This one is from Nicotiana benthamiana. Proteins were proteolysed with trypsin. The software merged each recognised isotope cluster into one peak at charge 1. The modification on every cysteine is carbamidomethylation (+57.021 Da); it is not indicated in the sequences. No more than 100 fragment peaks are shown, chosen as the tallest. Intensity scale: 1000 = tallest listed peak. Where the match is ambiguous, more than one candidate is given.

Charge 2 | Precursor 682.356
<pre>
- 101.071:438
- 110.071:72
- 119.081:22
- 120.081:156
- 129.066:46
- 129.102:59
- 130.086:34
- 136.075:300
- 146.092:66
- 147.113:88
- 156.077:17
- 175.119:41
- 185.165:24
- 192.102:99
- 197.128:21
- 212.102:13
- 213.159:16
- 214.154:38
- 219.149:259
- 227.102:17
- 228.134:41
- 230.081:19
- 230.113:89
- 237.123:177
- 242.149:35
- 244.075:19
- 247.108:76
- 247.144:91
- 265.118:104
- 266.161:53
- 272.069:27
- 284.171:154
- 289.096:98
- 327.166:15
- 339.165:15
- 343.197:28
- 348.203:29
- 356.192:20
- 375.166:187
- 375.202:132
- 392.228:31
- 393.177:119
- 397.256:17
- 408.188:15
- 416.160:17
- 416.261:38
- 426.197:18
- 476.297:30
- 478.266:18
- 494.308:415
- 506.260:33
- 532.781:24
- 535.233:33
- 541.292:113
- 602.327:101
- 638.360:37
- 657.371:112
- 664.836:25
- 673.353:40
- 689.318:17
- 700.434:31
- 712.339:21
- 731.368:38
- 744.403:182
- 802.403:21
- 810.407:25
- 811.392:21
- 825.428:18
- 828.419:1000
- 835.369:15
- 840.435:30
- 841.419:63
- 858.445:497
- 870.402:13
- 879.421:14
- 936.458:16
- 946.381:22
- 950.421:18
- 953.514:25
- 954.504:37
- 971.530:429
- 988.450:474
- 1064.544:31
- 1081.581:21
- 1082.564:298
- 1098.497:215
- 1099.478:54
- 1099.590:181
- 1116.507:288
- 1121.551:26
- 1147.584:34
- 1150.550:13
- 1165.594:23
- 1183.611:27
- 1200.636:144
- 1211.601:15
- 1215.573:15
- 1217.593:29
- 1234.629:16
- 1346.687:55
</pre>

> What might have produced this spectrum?
YTQLNSYPLHK, very high

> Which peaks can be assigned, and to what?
{"y1": 147.113, "y2": 284.171, "y3": 397.256, "y4": 494.308, "y5": 657.371, "y6": 744.403, "y7": 858.445, "y8": 971.530, "y9": 1099.590, "y10": 1200.636, "b2": 265.118, "b3": 393.177, "b4": 506.260, "b7": 870.402, "b10": 1217.593, "y1-H2O": 129.102, "y1-NH3": 130.086, "y2-H2O": 266.161, "y4-H2O": 476.297, "y7-H2O": 840.435, "y7-NH3": 841.419, "y8-H2O": 953.514, "y8-NH3": 954.504, "y9-H2O": 1081.581, "y9-NH3": 1082.564, "y9-H2O(2+)": 541.292, "y10-NH3": 1183.611, "b2-H2O": 247.108, "b3-H2O": 375.166, "b6-H2O": 689.318, "b8-NH3": 950.421, "a2": 237.123, "a4": 478.266, "prec-H2O(2+)": 673.353, "int(TQ-H2O)": 212.102, "int(QL-CO)": 214.154, "int(LN)": 228.134, "int(TQ)": 230.113, "int(QL)": 242.149, "int(TQL)": 343.197, "int(PLH)": 348.203, "int(QLN)": 356.192, "imm Q": 101.071, "imm H": 110.071, "imm Y": 136.075}

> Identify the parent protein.
Pre-mRNA-processing factor 19 (LOC104212161, A0A1U7V3X5, Nicotiana sylvestris), residues 211 to 221 (not unique: other genes encoding it, 5).

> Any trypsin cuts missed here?
No site was missed.